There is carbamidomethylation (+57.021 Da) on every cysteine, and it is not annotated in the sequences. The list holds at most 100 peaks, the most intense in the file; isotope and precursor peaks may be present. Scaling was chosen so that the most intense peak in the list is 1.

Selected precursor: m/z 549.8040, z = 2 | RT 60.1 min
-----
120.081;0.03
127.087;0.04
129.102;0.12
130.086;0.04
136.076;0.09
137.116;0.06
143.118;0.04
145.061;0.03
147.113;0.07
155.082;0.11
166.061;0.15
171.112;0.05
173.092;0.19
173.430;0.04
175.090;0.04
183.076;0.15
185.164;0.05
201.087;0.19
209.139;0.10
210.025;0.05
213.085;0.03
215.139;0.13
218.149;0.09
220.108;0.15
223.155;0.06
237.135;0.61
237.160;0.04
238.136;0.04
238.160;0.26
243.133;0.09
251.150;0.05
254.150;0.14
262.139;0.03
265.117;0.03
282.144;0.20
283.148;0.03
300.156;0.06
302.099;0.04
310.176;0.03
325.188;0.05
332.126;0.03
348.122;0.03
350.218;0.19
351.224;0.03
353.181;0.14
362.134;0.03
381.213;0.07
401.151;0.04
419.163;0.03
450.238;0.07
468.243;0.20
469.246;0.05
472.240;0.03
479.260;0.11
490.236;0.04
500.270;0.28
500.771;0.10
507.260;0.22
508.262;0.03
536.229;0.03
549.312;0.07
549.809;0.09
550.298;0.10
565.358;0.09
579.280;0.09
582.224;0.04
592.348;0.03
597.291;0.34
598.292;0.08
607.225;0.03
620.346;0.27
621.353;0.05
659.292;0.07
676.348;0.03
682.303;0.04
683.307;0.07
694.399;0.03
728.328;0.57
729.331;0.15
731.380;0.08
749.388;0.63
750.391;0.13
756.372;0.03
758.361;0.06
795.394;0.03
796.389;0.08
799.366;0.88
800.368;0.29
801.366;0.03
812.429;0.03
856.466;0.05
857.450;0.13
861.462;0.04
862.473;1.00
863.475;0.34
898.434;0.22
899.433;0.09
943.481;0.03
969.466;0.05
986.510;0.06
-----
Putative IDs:
* VHIEIGPDGR[+6.0201]	almost certain
Elemental formula: C41[13C]6H77N15O15
Calculated mass: 1097.5925 Da
Intensity explained: 42%
Observed mass: 1097.593 Da
Order not fixed by the main ion series: G9-R10
Fragment assignments: 209.14 a2, 237.14 b2, 238.14 b2 isotope, 238.16 y2, 282.14 int EIG-H2O, 283.15 int EIG-H2O isotope, 300.16 int EIG, 325.19 b6²⁺, 350.22 b3, 351.22 b3 isotope, 353.18 y3, 450.24 y4, 479.26 b4, 490.24 y5-NH3, 500.27 y9²⁺, 500.77 y9²⁺ isotope, 507.26 y5, 508.26 y5 isotope, 592.35 b5, 620.35 y6, 621.35 y6 isotope, 731.38 y7-H2O, 749.39 y7, 750.39 y7 isotope, 862.47 y8, 863.48 y8 isotope

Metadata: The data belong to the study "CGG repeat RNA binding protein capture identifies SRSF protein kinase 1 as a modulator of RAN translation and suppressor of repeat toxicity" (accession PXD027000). This one is from Homo sapiens. Recorded for this sample: strain: HEK293T; material: cells; extract: FLAG pull-down of PP7-tagged RNA. enzyme=trypsin. Which instrument and fragmentation? Orbitrap Fusion and HCD.